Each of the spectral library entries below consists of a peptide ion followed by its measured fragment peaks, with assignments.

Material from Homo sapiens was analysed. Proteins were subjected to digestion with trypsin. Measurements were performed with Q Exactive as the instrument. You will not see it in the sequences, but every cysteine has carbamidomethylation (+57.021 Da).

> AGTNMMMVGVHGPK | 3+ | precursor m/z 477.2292
101.071	17 (a2)
104.053	74 (Imm-M)
110.072	50 (Imm-H)
116.983	8
120.081	23
129.066	25 (b2)
129.102	37 (y1-H2O)
130.086	13 (y1-NH3)
136.076	44
141.066	10 (GT-H2O internal)
143.118	11
147.113	22 (y1)
159.077	11 (GT internal)
159.092	18
159.113	11
166.010	13
170.093	15
175.119	14
176.020	15
184.108	9
187.090	16
192.014	9
203.121	12
207.992	13
216.098	22 (TN internal)
218.096	12 (NM-CO internal)
219.627	8 (y4++)
234.145	14
235.092	17 (MM-CO internal)
239.964	11
244.166	13 (y2)
246.091	13 (NM internal)
255.109	9 (GTN-H2O internal)
263.088	19 (MM internal)
273.119	9 (GTN internal)
294.156	11 (GVH internal)
301.187	41 (y3)
326.147	8 (b4-H2O)
347.206	10 (y7++)
351.177	13 (GVHG internal)
360.155	10
377.130	9 (NMM internal)
401.015	10
438.246	41 (y4)
440.159	10
457.185	10 (b5-H2O)
537.318	9 (y5)
555.286	28
566.295	9
571.196	8
588.226	16 (b6-H2O)
593.294	28
594.337	100 (y6)
660.374	9
661.376	14
693.404	68 (y7)
708.367	10
719.266	9 (b7-H2O)
721.363	21
739.373	10
768.340	14
824.445	51 (y8)
845.423	8
955.484	31 (y9)
Certainty: very high, 99%